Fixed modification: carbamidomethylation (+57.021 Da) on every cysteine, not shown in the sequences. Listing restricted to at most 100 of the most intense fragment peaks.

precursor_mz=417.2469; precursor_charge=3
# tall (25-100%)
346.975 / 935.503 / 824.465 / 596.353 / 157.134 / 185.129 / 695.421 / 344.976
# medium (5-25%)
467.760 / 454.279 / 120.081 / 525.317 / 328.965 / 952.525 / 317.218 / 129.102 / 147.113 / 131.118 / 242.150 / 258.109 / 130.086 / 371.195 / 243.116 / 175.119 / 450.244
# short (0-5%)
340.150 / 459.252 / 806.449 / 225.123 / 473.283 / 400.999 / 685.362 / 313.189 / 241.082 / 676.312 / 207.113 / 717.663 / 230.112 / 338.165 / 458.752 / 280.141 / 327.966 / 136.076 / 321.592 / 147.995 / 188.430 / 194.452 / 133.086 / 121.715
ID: IALQEVAAHGLK [firm]
Bond coverage: 9 of 11
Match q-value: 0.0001
Stretches of unproven order: I1-A2, G10-L11
Labelled peaks:
129.102: y_1-H2O+
130.086: y_1-NH3+
147.113: y_1+
157.134: a_2+
185.129: b_2+
230.112: internal-QE-CO
242.150: internal-LQ
258.109: internal-QE
280.141: internal-AAH
313.189: internal-ALQ
317.218: y_3+
371.195: internal-LQE
454.279: y_4+
458.752: b_9-NH3++
467.760: y_9-H2O++
525.317: y_5+
596.353: y_6+
695.421: y_7+
806.449: y_8-H2O+
824.465: y_8+
935.503: y_9-NH3+
952.525: y_9+

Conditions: Species listed for the study: Spodoptera frugiperda and Trichoplusia ni. Experimental condition: strain: High Five; material: cells; extract: tryptic peptides, high pH reversed-phase prefractionated; method: MaxQuant Andromeda peak list, HCD FTMS. Enzyme used for proteolysis: trypsin. These are deconvoluted peaks, so an ion of higher charge, the precursor included, can appear at its 1+ m/z.